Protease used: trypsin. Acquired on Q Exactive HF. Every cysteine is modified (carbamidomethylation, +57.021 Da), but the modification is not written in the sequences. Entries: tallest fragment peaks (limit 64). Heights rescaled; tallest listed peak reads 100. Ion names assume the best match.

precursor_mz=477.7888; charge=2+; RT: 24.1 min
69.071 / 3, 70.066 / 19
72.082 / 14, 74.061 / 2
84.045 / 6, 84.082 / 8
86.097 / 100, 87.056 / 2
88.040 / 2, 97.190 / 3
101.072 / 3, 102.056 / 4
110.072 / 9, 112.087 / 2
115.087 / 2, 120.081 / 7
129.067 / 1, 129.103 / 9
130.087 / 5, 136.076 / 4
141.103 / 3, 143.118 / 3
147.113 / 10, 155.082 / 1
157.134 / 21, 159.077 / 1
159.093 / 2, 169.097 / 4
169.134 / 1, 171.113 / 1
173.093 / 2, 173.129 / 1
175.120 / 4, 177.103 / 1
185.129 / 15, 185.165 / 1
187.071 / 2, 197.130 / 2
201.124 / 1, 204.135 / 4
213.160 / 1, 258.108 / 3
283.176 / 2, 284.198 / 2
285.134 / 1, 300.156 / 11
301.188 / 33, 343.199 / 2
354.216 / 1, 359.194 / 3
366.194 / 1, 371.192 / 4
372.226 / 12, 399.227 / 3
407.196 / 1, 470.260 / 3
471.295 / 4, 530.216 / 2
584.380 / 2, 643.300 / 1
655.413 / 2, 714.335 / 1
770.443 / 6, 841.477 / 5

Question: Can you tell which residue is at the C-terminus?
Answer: The residue is lysine (K).

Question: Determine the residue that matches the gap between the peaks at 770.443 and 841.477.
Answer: The spacing of 71.034 matches alanine (A), whose residue mass is 71.037.

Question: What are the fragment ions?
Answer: 147.113 y_1+ +K; 204.135 y_2+ +G; 301.188 y_3+ +P; 372.226 y_4+ +A; 471.295 y_5+ +V; 584.380 y_6+ +I; 655.413 y_7+ +A; 770.443 y_8+ +N(deam); 841.477 y_9+ +A; 185.129 b_2+ +IA; 300.156 b_3+ +N(deam); 371.192 b_4+ +A; 129.103 y_1-H2O+; 130.087 y_1-NH3+; 283.176 y_3-H2O+; 354.216 y_4-H2O+; 157.134 a_2+; 343.199 a_4+; 141.103 int. AP-CO; 143.118 int. VA-CO; 155.082 int. PG; 159.077 int. AN(deam)-CO; 169.097 int. AP; 171.113 int. VA; 185.165 int. IV-CO; 187.071 int. AN(deam); 213.160 int. IV; 258.108 int. AN(deam)A; 284.198 int. AIV; 399.227 int. N(deam)AIV; 70.066 immonium P; 72.082 immonium V; 84.082 immonium K-NH3; 86.097 immonium L/I

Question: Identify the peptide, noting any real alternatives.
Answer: {"IAN(deam)AIVAPGK": "almost certain"}

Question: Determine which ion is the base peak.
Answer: The peak at m/z 86.097 comes from immonium L/I, that is, the immonium ion of leucine or isoleucine.

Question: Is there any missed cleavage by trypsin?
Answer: No.

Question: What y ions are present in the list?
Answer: y1, y2, y3, y4, y5, y6, y7, y8 and y9.